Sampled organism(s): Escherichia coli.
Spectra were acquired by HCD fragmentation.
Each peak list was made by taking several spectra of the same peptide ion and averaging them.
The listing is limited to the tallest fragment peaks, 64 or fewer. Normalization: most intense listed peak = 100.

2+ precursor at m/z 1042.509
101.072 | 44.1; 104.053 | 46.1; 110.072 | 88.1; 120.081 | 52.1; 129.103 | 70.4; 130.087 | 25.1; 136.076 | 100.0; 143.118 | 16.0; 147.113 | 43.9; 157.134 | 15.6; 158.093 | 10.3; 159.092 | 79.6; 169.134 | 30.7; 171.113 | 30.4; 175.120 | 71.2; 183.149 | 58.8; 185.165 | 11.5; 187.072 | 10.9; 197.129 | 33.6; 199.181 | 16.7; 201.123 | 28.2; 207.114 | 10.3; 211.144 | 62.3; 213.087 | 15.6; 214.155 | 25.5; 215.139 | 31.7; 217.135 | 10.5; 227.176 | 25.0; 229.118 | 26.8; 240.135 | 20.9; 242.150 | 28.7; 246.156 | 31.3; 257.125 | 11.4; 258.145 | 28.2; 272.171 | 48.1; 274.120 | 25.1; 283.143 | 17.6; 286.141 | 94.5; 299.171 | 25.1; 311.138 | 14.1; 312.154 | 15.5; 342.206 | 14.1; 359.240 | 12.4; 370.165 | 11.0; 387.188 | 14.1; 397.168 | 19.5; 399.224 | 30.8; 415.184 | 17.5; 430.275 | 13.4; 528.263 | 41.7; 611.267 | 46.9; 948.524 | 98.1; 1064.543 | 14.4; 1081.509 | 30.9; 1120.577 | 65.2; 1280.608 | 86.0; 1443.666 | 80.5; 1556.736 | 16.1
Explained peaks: 120.081: Imm-F | 136.076: Imm-Y | 158.093: y1-17 | 175.120: y1 | 199.181: internal LL-28 | 201.123: internal SL | 227.176: internal LL | 229.118: internal DL | 246.156: y2 | 258.145: a3 | 286.141: b3 | 342.206: y3-17 | 359.240: y3 | 399.224: b4 | 430.275: y4 | 528.263: b5 | 948.524: y9 | 1120.577: y11 | 1280.608: y12 | 1443.666: y13 | 1556.736: y14
Leading candidate: GDLLELYC(+57.02)GN(+0.98)GNFSLALAR (prob. 0.99)
Modified residues: carbamidomethylation on C8 and deamidation on N10; Chemical formula: C91H142N24O30S; Intensity explained: 46%; Protein: tRNA/tmRNA (uracil-C(5))-methyltransferase (trmA, P23003); Location: 212-230; Taxon: Escherichia coli; Residues the ladder does not order: G1-L3, G9-N10, G11-L15